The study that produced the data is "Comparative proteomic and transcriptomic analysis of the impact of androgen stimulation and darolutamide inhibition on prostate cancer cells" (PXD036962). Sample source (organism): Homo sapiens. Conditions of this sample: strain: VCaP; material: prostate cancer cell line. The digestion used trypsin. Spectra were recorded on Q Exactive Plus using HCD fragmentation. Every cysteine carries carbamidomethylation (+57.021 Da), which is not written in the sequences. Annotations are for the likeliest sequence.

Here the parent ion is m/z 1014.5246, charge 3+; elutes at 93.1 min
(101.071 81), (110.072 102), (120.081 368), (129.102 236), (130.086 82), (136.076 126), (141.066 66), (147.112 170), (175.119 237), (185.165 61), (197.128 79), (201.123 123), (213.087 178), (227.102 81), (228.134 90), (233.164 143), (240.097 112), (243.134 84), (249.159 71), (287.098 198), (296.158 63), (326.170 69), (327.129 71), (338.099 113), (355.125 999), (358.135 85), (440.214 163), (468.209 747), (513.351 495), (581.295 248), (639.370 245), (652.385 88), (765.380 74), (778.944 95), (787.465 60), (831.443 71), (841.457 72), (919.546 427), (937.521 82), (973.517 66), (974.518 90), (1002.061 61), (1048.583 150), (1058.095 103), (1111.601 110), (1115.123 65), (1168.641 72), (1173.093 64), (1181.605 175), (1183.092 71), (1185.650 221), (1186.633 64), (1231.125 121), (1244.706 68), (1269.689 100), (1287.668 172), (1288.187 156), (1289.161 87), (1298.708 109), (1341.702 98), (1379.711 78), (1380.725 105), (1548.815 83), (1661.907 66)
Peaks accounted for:
110.072	H immonium
136.076	Y immonium
175.119	y1
201.123	int(LS)
213.087	int(PD)
227.102	int(EP)
228.134	int(NL)
240.097	b2
326.170	int(PDI)
327.129	a3
338.099	b3-NH3
355.125	b3
440.214	a4
468.209	b4
581.295	b5
652.385	y5
831.443	y14++
919.546	y8
1048.583	y9
1168.641	y10-NH3
1173.093	y21-NH3++
1181.605	y21++
1185.650	y10
1231.125	y22++
1287.668	y23++
1298.708	y11
1548.815	y13
1661.907	y14
Possible sequences: {"(fo)-NPDILVGENDLTALSYLHEPAVLHNLR": "85%"}
Chemical formula: C135H213N37O43
Mass error: -3.2 ppm
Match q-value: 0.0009
Order taken from the database: N1-P2, G7-A13, S15-Y16, P20-V22, L23-L26